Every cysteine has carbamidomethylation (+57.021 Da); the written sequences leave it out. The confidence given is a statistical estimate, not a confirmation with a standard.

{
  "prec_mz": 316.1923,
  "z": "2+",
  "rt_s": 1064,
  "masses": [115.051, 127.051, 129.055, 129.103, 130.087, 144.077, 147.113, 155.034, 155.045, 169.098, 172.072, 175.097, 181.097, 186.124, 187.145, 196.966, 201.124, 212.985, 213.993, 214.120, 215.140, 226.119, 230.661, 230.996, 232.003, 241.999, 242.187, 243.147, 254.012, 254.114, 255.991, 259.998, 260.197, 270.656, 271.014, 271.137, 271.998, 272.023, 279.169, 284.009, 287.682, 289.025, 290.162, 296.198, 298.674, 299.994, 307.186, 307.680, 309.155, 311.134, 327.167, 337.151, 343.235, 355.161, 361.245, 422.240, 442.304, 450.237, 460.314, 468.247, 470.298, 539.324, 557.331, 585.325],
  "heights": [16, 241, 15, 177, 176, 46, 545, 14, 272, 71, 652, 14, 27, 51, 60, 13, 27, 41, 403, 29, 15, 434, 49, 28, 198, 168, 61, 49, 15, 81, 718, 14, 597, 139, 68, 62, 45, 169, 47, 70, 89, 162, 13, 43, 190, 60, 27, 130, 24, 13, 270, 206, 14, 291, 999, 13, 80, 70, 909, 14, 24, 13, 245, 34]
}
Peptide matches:
- GNVTLK, 65%
- GNVTIK, 30%
Mass alone cannot separate the I and L versions.
Neutral mass: 630.370 Da
Matched peaks, taking the likeliest candidate: y_1-H2O = 129.103 | y_1-NH3 = 130.087 | a_2 = 144.077 | y_1 = 147.113 | b_2-NH3 = 155.045 | b_2 = 172.072 | NV-CO internal = 186.124 | TL-CO internal = 187.145 | VT internal = 201.124 | NV internal = 214.120 | TL internal = 215.140 | y_4++ = 230.661 | y_2-H2O = 242.187 | a_3 = 243.147 | b_3-NH3 = 254.114 | y_2 = 260.197 | y_5-NH3++ = 279.169 | y_5++ = 287.682 | precursor-H2O++ = 307.186 | precursor-NH3++ = 307.680 | y_3-H2O = 343.235 | b_4-NH3 = 355.161 | y_3 = 361.245 | y_4-H2O = 442.304 | y_4 = 460.314 | b_5-NH3 = 468.247 | y_5-NH3 = 557.331

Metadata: The sample originates from Homo sapiens. Digestion was done with trypsin. MS/MS fragmentation: HCD.